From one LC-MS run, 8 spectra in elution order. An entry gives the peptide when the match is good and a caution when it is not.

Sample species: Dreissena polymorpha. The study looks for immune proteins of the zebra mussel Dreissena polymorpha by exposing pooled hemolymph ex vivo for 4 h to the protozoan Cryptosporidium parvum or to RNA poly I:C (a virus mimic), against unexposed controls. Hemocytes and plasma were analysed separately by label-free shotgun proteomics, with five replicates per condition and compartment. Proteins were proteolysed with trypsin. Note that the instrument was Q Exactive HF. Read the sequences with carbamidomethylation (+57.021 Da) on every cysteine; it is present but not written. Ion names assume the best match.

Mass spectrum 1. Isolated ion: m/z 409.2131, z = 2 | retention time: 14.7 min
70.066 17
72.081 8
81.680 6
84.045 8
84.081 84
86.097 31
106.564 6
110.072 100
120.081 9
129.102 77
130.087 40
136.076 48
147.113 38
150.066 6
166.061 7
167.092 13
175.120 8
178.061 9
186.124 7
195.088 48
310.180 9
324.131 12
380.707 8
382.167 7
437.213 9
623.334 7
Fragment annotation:
y1: 147.11
y2: 310.18
y5: 623.33
y6++: 380.71
b2: 195.09
b3: 324.13
b4: 437.21
y1-H2O: 129.10
y1-NH3: 130.09
a2: 167.09
immonium E-H2O: 84.05
immonium K-NH3: 84.08
immonium L/I: 86.10
immonium H: 110.07
immonium Y: 136.08
Sequences that fit:
#1 GHELAYK	99%
Modifications: none; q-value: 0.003

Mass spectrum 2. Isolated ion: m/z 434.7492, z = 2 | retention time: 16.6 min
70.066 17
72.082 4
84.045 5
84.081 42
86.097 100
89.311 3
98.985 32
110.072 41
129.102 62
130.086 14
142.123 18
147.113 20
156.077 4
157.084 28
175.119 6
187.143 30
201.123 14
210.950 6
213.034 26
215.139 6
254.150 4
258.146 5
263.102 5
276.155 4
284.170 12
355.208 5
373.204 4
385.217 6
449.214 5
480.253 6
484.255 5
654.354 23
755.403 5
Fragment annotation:
y1: 147.11
y2: 284.17
y3: 355.21
y4: 484.26
y6: 654.35
y7: 755.40
b2: 215.14
y1-H2O: 129.10
y1-NH3: 130.09
b3-H2O: 254.15
a2: 187.14
immonium E-H2O: 84.05
immonium K-NH3: 84.08
immonium L/I: 86.10
immonium H: 110.07
Sequences that fit:
#1 LTGIEAHK	99%
Modifications: none; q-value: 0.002

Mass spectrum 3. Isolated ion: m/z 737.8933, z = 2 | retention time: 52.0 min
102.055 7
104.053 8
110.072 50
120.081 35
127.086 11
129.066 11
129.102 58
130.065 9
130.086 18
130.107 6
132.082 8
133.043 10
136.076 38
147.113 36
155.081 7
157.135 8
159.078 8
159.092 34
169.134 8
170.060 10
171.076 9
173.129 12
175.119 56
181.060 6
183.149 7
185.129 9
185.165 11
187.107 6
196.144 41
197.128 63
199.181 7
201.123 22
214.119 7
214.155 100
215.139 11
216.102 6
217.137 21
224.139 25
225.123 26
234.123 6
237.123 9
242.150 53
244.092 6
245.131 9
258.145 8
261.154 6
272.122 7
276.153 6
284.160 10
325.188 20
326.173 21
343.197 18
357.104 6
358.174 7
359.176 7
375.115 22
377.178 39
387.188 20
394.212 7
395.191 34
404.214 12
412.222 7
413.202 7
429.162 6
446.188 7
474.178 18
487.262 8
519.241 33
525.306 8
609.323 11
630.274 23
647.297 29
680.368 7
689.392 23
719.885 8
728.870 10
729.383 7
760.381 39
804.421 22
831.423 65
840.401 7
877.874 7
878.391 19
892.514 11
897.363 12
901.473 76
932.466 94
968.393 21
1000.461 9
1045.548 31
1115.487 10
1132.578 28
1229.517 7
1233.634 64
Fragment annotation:
y1: 147.11
y2: 276.15
y3: 404.21
y4: 519.24
y5: 647.30
y6: 760.38
y7: 831.42
y8: 932.47
y9: 1045.55
y10: 1132.58
y11: 1233.63
b2: 242.15
b3: 343.20
y1-H2O: 129.10
y1-NH3: 130.09
y2-H2O: 258.15
y3-NH3: 387.19
y5-NH3: 630.27
b2-H2O: 224.14
b2-NH3: 225.12
b3-H2O: 325.19
b3-NH3: 326.17
b4-H2O: 412.22
b4-NH3: 413.20
b5-H2O: 525.31
a2: 214.16
parent-NH3++: 729.38
internal AL-CO: 157.14
internal SL-CO: 173.13
internal AL: 185.13
internal LT-H2O: 197.13
internal SL: 201.12
internal LT: 215.14
internal QD: 244.09
immonium E: 102.06
y1-H2O iso1: 130.11
Sequences that fit:
#1 QLTSLTALQDQEK	99%
Modifications: none; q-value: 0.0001

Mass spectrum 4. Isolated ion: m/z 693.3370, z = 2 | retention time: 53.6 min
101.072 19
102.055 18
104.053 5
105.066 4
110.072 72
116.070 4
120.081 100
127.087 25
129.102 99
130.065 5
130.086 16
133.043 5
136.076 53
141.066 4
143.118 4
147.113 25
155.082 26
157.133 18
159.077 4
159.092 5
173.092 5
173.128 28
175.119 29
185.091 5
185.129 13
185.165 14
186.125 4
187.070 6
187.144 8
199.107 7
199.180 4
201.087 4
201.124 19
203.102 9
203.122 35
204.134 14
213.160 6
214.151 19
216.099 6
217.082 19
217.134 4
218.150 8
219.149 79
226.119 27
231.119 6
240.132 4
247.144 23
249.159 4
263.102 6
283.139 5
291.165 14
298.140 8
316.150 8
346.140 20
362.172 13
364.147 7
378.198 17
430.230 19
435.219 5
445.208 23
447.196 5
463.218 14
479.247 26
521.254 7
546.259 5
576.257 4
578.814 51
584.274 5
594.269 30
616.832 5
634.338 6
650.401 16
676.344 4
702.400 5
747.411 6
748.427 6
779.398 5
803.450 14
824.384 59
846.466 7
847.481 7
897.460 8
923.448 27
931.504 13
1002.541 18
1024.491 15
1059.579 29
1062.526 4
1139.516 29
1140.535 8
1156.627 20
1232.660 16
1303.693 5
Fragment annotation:
y1: 147.11
y2: 204.13
y3: 291.17
y4: 378.20
y5: 479.25
y6: 594.27
y8: 824.38
y9: 923.45
y10: 1024.49
y11: 1139.52
b2: 247.14
b3: 362.17
b4: 463.22
y1-H2O: 129.10
y1-NH3: 130.09
y2-H2O: 186.13
y6-H2O: 576.26
b4-H2O: 445.21
a2: 219.15
internal DTV-H2O: 298.14
internal DTV: 316.15
internal FDT-H2O: 346.14
internal FDT: 364.15
immonium M: 104.05
immonium F: 120.08
Sequences that fit:
#1 VFDTVMVDTSSGK	99%
Modifications: none; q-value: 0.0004
Probably mixed in: MVPGAGATEIELAK, charge 2, m/z 693.87; its peaks: y2 218.15, y6 702.40, y7 803.45, y9 931.50, y10 1002.54, y12 1156.63

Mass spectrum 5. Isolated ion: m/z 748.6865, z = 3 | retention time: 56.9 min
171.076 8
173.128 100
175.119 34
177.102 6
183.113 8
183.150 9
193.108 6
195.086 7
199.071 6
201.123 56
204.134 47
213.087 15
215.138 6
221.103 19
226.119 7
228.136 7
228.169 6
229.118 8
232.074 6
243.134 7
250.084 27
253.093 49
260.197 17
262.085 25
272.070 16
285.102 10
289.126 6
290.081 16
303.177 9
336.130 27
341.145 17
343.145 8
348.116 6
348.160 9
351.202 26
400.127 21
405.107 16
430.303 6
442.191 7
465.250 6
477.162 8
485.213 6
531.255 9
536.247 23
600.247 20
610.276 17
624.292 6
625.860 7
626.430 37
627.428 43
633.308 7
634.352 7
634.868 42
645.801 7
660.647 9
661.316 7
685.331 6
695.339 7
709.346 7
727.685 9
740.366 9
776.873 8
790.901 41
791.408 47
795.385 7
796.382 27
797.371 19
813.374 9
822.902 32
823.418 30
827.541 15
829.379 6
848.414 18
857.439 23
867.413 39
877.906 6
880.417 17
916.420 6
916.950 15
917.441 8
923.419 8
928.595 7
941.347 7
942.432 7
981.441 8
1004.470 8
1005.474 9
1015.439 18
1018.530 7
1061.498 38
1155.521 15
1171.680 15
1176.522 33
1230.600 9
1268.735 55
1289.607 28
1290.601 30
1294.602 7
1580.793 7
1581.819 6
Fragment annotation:
y2: 204.13
y3: 351.20
y4: 465.25
y6: 685.33
y14++: 822.90
y15++: 880.42
b2: 201.12
b3: 348.16
b4: 485.21
b5: 600.25
y14-CH4SO: 1580.79
y14-CH4SO++: 790.90
y15-CH4SO++: 848.41
b2-H2O: 183.11
b5-CH4SO: 536.25
a2: 173.13
y14-CH4SO++ iso1: 791.41
Sequences that fit:
#1 SIM[+15.9949]HDPM[+15.9949]AMRPFLGYNFGK	45%
#2 SIM[+15.9949]HDPMAM[+15.9949]RPFLGYNFGK	40%
The site of the modification is ambiguous.

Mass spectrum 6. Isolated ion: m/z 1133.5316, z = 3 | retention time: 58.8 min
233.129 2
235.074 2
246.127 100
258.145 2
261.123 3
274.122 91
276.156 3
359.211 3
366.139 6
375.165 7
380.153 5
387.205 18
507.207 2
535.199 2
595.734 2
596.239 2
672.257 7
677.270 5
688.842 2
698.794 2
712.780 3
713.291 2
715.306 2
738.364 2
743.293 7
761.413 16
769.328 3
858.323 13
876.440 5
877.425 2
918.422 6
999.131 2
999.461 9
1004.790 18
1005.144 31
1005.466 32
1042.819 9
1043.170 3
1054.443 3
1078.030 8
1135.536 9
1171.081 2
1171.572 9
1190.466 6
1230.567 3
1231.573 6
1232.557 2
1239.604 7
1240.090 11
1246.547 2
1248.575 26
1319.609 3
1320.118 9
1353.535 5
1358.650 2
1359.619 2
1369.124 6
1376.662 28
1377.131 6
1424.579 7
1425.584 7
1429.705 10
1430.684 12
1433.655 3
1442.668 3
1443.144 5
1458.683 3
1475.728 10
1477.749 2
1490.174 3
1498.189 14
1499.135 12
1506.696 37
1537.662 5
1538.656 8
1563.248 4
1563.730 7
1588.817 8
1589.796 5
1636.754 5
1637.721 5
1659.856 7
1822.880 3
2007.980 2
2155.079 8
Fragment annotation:
y2: 276.16
y6: 761.41
y7: 876.44
y8: 1005.47
y10: 1248.58
y11: 1376.66
y11++: 688.84
y12: 1475.73
y12++: 738.36
y13: 1588.82
y14: 1659.86
y17: 2007.98
y18: 2155.08
y18++: 1078.03
y19++: 1135.54
y20++: 1171.08
y21++: 1239.60
y25++: 1506.70
y26++: 1563.25
b2: 274.12
b3: 387.21
b22++: 1319.61
y2-H2O: 258.15
y10-H2O: 1230.57
y11-H2O: 1358.65
y11-NH3: 1359.62
y12-NH3: 1458.68
y25-NH3++: 1498.19
a2: 246.13
a3: 359.21
internal PY-CO: 233.13
internal PY: 261.12
internal PYN: 375.17
internal PYNC: 535.20
internal PYNCH: 672.26
internal PYNCHA: 743.29
Sequences that fit:
#1 CIIPYNCHADFGQYALVKNEEDRTVEEK	99%
Modifications: only the fixed ones; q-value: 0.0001

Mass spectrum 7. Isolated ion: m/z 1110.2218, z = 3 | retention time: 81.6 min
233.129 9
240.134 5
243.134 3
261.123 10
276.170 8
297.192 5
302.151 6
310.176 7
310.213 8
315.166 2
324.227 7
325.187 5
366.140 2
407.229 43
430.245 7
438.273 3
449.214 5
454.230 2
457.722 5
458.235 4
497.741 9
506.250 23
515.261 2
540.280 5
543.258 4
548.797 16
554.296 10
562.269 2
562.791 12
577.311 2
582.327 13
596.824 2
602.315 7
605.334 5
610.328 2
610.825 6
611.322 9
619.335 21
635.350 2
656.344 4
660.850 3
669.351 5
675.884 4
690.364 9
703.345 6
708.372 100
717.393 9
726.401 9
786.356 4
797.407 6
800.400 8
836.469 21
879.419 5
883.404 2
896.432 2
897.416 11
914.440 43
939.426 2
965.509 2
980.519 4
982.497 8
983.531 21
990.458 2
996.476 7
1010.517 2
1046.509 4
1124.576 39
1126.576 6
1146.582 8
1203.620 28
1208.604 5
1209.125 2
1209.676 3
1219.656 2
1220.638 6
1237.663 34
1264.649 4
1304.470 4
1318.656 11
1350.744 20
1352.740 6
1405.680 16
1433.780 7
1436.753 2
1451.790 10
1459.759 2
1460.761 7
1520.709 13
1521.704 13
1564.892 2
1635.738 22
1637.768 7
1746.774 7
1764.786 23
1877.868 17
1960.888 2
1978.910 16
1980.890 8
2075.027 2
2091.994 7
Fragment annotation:
y2: 310.18
y3: 407.23
y4: 554.30
y5: 611.32
y6: 708.37
y7: 836.47
y8: 983.53
y10: 1203.62
y10++: 602.32
y11: 1318.66
y12: 1405.68
y12++: 703.35
y13: 1520.71
y14: 1635.74
y15: 1764.79
y16: 1877.87
y16++: 939.43
y17: 1978.91
y18: 2091.99
y18++: 1046.51
b3: 315.17
b6: 582.33
b7: 669.35
b8: 800.40
b9: 914.44
b9++: 457.72
b10++: 506.25
b11: 1124.58
b11++: 562.79
b12: 1237.66
b12++: 619.34
b13: 1350.74
b13++: 675.88
b14: 1451.79
b14++: 726.40
b15: 1564.89
y15-H2O: 1746.77
y17-H2O: 1960.89
b2-H2O: 240.13
b9-H2O: 896.43
b9-NH3: 897.42
b9-NH3++: 449.21
b10-NH3++: 497.74
b12-H2O: 1219.66
b12-NH3: 1220.64
b12-H2O++: 610.33
b12-NH3++: 610.83
b14-H2O: 1433.78
b14-H2O++: 717.39
internal PY-CO: 233.13
internal LE: 243.13
internal PY: 261.12
internal FK: 276.17
internal PGF: 302.15
internal PLL: 324.23
internal NPL: 325.19
internal FKPG: 430.25
internal NPLL: 438.27
internal PGFPY: 562.27
y13 iso1: 1521.70
Sequences that fit:
#1 KEGPGLSMNPLLLTLEDDSDGYFKPGFPYK	99%
Modifications: none; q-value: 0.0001

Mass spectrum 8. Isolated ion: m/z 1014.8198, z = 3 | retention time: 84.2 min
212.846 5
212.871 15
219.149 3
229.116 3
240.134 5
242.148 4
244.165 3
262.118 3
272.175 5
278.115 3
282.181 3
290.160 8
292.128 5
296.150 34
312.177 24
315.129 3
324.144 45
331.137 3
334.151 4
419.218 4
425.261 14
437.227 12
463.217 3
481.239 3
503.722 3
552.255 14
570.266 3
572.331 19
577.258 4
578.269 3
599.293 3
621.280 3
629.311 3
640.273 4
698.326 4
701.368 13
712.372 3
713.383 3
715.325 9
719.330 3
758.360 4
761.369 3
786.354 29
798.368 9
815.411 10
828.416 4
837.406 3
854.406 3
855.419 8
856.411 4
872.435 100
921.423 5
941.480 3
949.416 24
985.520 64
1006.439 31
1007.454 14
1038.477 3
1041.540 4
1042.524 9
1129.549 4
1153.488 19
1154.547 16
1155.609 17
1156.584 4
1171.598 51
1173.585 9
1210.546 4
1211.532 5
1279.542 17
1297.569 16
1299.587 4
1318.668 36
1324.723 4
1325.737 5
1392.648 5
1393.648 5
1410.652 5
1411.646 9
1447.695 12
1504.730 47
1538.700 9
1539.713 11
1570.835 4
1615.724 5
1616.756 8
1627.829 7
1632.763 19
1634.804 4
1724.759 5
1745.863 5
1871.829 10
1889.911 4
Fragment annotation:
y2: 312.18
y3: 425.26
y4: 572.33
y5: 701.37
y6: 815.41
y7: 872.44
y8: 985.52
y9: 1171.60
y10: 1318.67
y11: 1447.70
y12: 1504.73
y14: 1745.86
y16: 1889.91
b2: 324.14
b3: 437.23
b4: 552.26
b5: 715.33
b6: 786.35
b7: 949.42
b8: 1006.44
b8++: 503.72
b9++: 577.26
b11: 1297.57
b12: 1410.65
b13: 1538.70
b14++: 798.37
b15: 1724.76
b16: 1871.83
y7-NH3: 855.42
b3-H2O: 419.22
b11-H2O: 1279.54
b11-H2O++: 640.27
b12-H2O: 1392.65
a2: 296.15
a6: 758.36
a7: 921.42
internal ID: 229.12
internal LQ: 242.15
internal GFG: 262.12
internal AYG: 292.13
internal QGE: 315.13
internal IDYA: 463.22
b12-H2O iso1: 1393.65
b13 iso1: 1539.71
Sequences that fit:
#1 HWIDYAYGFGSLQGEFWLGNEFIHR	99%
Modifications: none; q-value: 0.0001